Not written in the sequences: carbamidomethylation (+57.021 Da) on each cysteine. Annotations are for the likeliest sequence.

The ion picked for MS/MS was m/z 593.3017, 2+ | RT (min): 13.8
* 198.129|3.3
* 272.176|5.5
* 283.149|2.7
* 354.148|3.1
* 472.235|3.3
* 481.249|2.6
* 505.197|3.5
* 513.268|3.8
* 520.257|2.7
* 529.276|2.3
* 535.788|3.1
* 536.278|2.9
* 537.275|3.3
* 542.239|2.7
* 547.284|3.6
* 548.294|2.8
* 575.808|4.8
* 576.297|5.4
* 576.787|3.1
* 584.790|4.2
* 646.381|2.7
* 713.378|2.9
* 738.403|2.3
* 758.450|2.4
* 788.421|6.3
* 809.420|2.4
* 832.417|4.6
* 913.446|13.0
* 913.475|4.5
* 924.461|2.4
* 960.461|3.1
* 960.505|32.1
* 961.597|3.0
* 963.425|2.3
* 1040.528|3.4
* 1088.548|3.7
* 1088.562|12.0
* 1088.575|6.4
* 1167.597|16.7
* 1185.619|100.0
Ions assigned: 198.129 a(2), 472.235 y(8)-NH3++, 520.257 b(9)++, 535.788 y(9)-H2O++, 536.278 y(9)-NH3++, 584.790 prec-NH3++, 738.403 b(7), 788.421 y(6), 924.461 b(8), 960.505 y(8), 1088.548 y(9), 1185.619 prec
Best match: PQTASRPWDK
Chance of being right: 99%
Other candidates: none in contention
Modifications: none; Chemical formula: C52H80N16O16; Mass error: -4.2 ppm; Intensity explained: 56%; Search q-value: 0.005; Cleavage: one end was not made by the enzyme; Order taken from the database: T3-A4, S5-P7

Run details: Sample from Arabidopsis thaliana. Sample conditions: material: seedlings; time: 10 days; extract: anti-GFP immunoprecipitation. Proteins were subjected to digestion with trypsin. Instrument: timsTOF Pro; fragmentation: CID.